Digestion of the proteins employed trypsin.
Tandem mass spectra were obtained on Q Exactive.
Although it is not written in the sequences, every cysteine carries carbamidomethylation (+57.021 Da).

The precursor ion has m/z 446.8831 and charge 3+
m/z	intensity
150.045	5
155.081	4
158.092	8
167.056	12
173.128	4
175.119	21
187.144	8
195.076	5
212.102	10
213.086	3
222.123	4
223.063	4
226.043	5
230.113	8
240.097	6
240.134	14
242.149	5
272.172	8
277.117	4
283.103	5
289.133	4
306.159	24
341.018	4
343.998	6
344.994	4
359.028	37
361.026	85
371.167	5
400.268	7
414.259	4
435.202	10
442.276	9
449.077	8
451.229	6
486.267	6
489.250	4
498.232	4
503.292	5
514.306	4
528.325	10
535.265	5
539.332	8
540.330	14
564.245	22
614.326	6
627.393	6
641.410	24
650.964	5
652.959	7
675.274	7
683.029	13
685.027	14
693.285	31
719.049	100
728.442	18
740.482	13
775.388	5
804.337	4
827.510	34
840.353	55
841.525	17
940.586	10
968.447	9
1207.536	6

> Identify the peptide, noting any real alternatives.
1. LQEKFEEEMR: confident, 99%

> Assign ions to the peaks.
- 158.092: y(1)-NH3
- 175.119: y(1)
- 242.149: b(2)
- 289.133: y(2)-NH3
- 306.159: y(2)
- 435.202: y(3)
- 564.245: y(4)
- 675.274: y(5)-H2O
- 693.285: y(5)
- 840.353: y(6)
- 968.447: y(7)
- 1207.536: y(9)-H2O
Probably mixed in: VGNAGVITLNRPK, charge 3, m/z 446.93; its peaks: y(3) 400.268, y(4) 514.306, y(5) 627.393, y(6) 728.442, y(7) 841.525, y(8) 940.586